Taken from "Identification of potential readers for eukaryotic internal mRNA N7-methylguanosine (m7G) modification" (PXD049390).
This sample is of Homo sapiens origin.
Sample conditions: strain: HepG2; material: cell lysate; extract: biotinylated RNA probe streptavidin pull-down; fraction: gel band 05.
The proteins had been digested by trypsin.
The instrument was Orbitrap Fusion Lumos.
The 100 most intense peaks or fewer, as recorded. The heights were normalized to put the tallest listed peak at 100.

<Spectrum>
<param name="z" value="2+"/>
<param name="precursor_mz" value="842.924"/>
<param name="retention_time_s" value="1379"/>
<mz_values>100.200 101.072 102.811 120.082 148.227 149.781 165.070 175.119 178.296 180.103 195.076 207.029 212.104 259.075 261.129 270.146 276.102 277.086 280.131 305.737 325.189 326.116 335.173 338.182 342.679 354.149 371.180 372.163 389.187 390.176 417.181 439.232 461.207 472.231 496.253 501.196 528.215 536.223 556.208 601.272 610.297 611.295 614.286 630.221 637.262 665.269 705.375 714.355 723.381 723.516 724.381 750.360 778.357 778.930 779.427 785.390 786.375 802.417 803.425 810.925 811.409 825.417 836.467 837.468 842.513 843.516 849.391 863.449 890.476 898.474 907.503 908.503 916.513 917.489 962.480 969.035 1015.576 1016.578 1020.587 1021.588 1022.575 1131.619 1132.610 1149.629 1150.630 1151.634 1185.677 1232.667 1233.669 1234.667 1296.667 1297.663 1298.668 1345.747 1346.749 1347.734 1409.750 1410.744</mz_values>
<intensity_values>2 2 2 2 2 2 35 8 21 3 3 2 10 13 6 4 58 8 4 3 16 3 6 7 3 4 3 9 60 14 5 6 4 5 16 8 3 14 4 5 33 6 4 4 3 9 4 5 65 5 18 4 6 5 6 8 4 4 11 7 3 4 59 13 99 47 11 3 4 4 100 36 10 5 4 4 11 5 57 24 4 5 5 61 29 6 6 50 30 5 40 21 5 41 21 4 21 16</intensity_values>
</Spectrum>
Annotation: 175.119 -> y1, 338.182 -> y2, 439.232 -> y3, 496.253 -> y4, 610.297 -> y5, 723.381 -> y6, 836.467 -> y7, 907.503 -> y8, 1020.587 -> y9, 1149.629 -> y10, 1296.667 -> y11, 1409.750 -> y12, 705.375 -> y12^2, 276.102 -> b2, 389.187 -> b3, 536.223 -> b4, 665.269 -> b5, 778.357 -> b6, 849.391 -> b7, 962.480 -> b8, 890.476 -> y8-17, 1131.619 -> y10-18, 1232.667 -> y11-64, 1345.747 -> y12-64, 212.104 -> b2-64, 259.075 -> b2-17, 325.189 -> b3-64, 371.180 -> b3-18, 372.163 -> b3-17, 714.355 -> b6-64, 785.390 -> b7-64, 898.474 -> b8-64, 750.360 -> a6, 810.925 -> parent-64^2, 261.129 -> internal LM(ox), 277.086 -> internal M(ox)E, 461.207 -> internal M(ox)ELA, 101.072 -> Q immonium, 611.295 -> y5+i, 724.381 -> y6+i, 837.468 -> y7+i, 908.503 -> y8+i, 1021.588 -> y9+i, 1150.630 -> y10+i, 1151.634 -> y10+2i, 1233.669 -> y11-64+i, 1234.667 -> y11-64+2i, 1297.663 -> y11+i, 1298.668 -> y11+2i, 1346.749 -> y12-64+i, 1410.744 -> y12+i
Interpretation: M(ox)QLM(ox)ELAILNGTYR (prob. 0.99)
Modifications: oxidation on M1 and oxidation on M4
Intensity explained: 73%
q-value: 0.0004
Organism: Homo sapiens